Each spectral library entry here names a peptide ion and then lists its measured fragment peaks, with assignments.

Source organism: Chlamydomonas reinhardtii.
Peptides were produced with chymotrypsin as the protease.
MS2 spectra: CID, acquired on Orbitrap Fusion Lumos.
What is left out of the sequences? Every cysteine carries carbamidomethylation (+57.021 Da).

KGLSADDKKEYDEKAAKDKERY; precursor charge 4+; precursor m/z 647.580
472.264 | 8.9 (b9++)
536.785 | 5.2 (b10++)
554.808 | 10.2 (y9++)
572.304 | 20.3 (b6+)
591.633 | 16.4 (y14+++)
595.321 | 7.1 (y4+)
602.563 | 7.7
607.063 | 6.9
607.314 | 7.4
617.308 | 8.3
619.329 | 19.1 (y10++)
621.308 | 9.3
621.560 | 18.4
621.809 | 11.2
625.319 | 4.8
626.656 | 6.4 (b17+++)
626.992 | 11.0 (b17+++ isotope)
627.501 | 4.9
627.969 | 6.9
628.301 | 8.7
630.806 | 15.0
630.974 | 17.4
634.330 | 100.0 (y15+++)
638.823 | 11.8
639.072 | 23.9
639.320 | 20.9
641.295 | 9.6
641.463 | 8.0
643.078 | 6.7 (parent-H2O++++)
643.326 | 19.5 (parent-NH3++++)
643.576 | 9.8 (parent-NH3++++ isotope)
667.329 | 5.6
670.303 | 5.4 (b7-NH3+)
672.672 | 31.0 (y16+++)
673.006 | 51.2 (y16+++ isotope)
675.829 | 10.2 (b12++)
687.331 | 51.6 (b7+)
698.288 | 15.4
710.344 | 10.9 (y5+)
712.537 | 6.6
712.739 | 13.9
712.935 | 5.7
713.136 | 9.7
716.147 | 5.7
731.941 | 6.2
732.143 | 6.9
732.340 | 12.8
735.346 | 14.7
735.544 | 49.5
735.744 | 82.6
735.944 | 33.0
736.144 | 23.2
740.348 | 7.4 (b13++)
758.375 | 13.4 (y12++)
763.704 | 6.4 (y19+++)
764.039 | 9.8 (y19+++ isotope)
801.397 | 7.7 (y20+++)
814.400 | 9.4
815.426 | 12.4 (b8+)
820.406 | 57.0 (y21+++)
822.897 | 25.2 (y13++)
886.943 | 9.2 (y14++)
887.446 | 13.7 (y14++ isotope)
1015.595 | 4.9
Conf.: near certain, 99%